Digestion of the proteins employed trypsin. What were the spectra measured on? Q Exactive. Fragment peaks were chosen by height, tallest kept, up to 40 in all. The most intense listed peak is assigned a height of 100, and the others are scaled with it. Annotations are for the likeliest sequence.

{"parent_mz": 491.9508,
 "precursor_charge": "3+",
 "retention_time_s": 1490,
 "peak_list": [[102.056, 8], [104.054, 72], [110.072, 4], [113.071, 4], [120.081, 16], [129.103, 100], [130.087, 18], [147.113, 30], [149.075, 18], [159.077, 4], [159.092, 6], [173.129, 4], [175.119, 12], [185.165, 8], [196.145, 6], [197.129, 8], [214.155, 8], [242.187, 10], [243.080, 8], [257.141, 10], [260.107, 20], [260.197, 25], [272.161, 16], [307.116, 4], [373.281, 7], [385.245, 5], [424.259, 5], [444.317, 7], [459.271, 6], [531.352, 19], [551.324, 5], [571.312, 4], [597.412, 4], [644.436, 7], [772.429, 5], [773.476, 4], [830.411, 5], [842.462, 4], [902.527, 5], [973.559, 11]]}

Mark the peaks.
* 147.113 = y1 +K
* 260.197 = y2 +I
* 373.281 = y3 +I
* 444.317 = y4 +A
* 531.352 = y5 +S
* 644.436 = y6 +I
* 773.476 = y7 +E
* 902.527 = y8 +E
* 973.559 = y9 +A
* 260.107 = b2 +MQ
* 830.411 = b7
* 129.103 = y1-H2O
* 130.087 = y1-NH3
* 242.187 = y2-H2O
* 243.080 = b2-NH3
* 159.077 = SA internal
* 272.161 = ISA internal
* 385.245 = ISAI internal
* 102.056 = immonium E
* 104.054 = immonium M

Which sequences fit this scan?
MQIKAEEISAIIK 99%

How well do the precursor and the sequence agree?
The computed m/z is 491.9497; the error is therefore +2.2 ppm.

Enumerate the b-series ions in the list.
b2 and b7.